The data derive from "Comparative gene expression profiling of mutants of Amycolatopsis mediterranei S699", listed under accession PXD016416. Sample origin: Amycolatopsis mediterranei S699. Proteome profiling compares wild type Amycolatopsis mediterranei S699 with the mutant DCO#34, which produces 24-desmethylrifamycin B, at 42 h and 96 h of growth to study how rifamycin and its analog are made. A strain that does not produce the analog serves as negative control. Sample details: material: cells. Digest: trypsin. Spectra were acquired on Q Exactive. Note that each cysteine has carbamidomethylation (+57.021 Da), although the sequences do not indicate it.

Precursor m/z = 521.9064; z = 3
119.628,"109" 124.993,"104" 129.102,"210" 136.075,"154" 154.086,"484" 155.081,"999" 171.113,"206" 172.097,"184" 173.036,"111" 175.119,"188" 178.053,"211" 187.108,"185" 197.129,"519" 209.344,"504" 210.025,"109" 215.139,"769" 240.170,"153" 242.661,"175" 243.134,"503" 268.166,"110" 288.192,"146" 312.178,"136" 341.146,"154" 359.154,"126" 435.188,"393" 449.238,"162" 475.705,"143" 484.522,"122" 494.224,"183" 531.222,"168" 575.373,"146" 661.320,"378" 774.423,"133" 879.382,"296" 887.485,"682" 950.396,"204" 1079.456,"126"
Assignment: LEELEAGEEDHHR (confident, 99%)
Mods: none
Precursor mass error: +0.8 ppm
Intensity explained: 28%
Bonds covered: 7 of 12
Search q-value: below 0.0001
Measured neutral mass: 1562.697 Da
Marked peaks:
ion	m/z
y1+	175.119
a2+	215.139
b2+	243.134
y2+	312.178
y3+	449.238
y8++	475.705
y9-H2O++	531.222
y7+	879.382
y8+	950.396
y9+	1079.456